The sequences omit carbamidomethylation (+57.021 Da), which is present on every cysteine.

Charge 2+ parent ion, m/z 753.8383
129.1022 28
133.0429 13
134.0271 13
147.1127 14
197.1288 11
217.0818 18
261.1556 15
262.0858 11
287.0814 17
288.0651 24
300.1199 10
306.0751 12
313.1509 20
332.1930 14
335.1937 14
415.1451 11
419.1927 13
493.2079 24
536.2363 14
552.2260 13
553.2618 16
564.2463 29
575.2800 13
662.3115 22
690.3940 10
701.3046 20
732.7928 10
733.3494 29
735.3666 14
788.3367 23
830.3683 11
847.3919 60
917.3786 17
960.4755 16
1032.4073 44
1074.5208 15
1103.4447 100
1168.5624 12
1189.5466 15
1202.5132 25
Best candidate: N[+0.9840]TTDNLNASNEANK [high]
Modified residues: deamidation on N1
Calculated monoisotopic mass: 1505.6594 Da
Intensity explained: 36%
Cleavages seen: 11 of 13
Observed mass: 1505.662 Da
Peak assignments:
m/z 129.1022: y1-H2O
m/z 147.1127: y1
m/z 217.0818: b2
m/z 261.1556: y2
m/z 300.1199: b3-H2O
m/z 332.1930: y3
m/z 415.1451: b4-H2O
m/z 575.2800: y5
m/z 662.3115: y6
m/z 733.3494: y7
m/z 830.3683: y8-NH3
m/z 847.3919: y8
m/z 960.4755: y9
m/z 1074.5208: y10
m/z 1189.5466: y11

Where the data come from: Sample organism: Borreliella burgdorferi. Sample details: run type: fraction series; strain: B31-5A4; extract: total proteome, high pH reversed-phase fractionation; fraction: fraction 4.